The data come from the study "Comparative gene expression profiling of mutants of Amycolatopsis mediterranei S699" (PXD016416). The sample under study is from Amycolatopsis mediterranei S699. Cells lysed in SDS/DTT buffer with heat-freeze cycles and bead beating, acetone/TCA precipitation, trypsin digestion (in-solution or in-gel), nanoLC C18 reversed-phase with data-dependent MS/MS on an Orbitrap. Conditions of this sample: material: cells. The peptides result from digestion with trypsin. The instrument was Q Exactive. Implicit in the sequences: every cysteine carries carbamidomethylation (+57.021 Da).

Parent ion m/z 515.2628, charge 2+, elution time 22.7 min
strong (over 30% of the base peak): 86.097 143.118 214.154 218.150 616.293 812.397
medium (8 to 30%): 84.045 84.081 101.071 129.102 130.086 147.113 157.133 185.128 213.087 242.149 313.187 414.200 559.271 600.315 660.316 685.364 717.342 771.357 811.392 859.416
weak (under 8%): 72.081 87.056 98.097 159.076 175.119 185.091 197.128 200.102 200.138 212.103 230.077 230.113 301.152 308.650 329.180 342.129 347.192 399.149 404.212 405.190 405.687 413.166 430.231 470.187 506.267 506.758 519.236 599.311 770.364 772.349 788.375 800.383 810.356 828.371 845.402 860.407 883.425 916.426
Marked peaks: no assignments
Candidate: none found
Measured neutral mass: 1028.511 Da